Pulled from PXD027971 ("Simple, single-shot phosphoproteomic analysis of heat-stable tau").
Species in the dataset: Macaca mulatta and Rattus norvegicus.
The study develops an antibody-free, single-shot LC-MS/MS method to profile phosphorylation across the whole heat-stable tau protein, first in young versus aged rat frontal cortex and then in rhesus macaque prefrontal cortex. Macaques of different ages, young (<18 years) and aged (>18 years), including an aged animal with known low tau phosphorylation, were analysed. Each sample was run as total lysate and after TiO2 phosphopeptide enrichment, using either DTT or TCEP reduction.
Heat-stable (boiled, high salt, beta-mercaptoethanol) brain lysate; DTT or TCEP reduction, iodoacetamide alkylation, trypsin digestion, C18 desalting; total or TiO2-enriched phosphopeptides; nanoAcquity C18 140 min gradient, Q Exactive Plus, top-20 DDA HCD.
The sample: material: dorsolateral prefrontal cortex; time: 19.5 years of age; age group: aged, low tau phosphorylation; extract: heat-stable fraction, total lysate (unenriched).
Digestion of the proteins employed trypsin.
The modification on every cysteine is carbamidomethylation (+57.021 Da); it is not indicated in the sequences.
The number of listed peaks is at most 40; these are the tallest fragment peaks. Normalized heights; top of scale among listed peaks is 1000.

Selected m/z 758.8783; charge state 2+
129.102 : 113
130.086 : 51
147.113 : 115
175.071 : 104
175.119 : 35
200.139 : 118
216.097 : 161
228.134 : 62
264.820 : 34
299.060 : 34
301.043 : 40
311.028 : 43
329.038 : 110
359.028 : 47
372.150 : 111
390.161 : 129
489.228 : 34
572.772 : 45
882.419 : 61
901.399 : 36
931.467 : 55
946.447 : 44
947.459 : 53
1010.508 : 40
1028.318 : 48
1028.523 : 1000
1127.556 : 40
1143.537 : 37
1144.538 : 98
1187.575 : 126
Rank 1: SSSQVPPTLQETDK
Probability correct: 90%
Other contenders: none in contention
Modified residues: none
Formula: C63H105N17O26
Error: +0.3 ppm
Intensity explained: 69%
Cleavages seen: 5 of 13
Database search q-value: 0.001
Peak identities: y1-H2O = 129.102; y1-NH3 = 130.086; y1 = 147.113; b2 = 175.071; int QV-CO = 200.139; int SQ = 216.097; int QV = 228.134; b4-H2O = 372.150; b4 = 390.161; b5 = 489.228; y8 = 931.467; y9-H2O = 1010.508; y9 = 1028.523